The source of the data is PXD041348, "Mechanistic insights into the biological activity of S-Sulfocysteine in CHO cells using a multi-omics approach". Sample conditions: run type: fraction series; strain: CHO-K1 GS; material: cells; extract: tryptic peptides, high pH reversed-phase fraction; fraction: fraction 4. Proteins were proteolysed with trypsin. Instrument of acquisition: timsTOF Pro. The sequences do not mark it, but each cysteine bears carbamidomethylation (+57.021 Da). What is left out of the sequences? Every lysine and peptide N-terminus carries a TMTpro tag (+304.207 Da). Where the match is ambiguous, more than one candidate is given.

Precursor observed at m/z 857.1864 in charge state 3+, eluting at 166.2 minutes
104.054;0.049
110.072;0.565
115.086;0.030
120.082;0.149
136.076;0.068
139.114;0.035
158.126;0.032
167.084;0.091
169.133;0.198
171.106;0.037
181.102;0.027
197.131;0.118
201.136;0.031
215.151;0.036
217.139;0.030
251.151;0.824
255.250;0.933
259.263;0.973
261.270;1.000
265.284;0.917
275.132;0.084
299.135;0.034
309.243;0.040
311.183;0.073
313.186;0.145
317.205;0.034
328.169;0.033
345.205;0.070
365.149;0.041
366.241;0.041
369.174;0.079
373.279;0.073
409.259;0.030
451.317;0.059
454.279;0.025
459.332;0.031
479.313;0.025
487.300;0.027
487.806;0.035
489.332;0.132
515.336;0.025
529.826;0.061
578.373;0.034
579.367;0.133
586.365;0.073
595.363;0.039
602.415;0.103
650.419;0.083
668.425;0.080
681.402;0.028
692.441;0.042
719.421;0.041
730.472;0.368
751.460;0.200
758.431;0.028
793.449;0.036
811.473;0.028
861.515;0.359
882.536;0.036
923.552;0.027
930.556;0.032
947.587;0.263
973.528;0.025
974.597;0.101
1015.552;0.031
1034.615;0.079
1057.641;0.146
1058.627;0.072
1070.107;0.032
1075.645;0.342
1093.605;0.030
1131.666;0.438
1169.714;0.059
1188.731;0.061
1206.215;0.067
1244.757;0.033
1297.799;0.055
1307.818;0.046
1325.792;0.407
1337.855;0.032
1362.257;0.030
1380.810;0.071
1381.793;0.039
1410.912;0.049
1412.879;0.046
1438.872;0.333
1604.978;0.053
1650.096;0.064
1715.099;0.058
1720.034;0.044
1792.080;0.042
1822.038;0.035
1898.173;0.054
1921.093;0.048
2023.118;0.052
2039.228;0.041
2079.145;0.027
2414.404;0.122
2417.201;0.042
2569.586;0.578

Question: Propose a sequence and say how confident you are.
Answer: ALLQMITIHLPSPVTAQK
Confidence: confident, 99%

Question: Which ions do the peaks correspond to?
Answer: {"immonium M": 104.054, "immonium H": 110.072, "y_1": 451.317, "b_2": 489.332, "y_2": 579.367, "b_3": 602.415, "y_3": 650.419, "b_4": 730.472, "y_4": 751.460, "b_5": 861.515, "y_6-NH3": 930.556, "y_6": 947.587, "b_6": 974.597, "y_7": 1034.615, "b_7-H2O": 1057.641, "b_7-NH3": 1058.627, "b_7": 1075.645, "y_8": 1131.666, "b_8": 1188.731, "y_9": 1244.757, "a_9": 1297.799, "b_9": 1325.792, "y_10": 1381.793, "b_10": 1438.872, "b_13": 1720.034, "y_14-H2O": 1822.038}

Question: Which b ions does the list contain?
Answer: b2, b3, b4, b5, b6, b7, b8, b9, b10 and b13.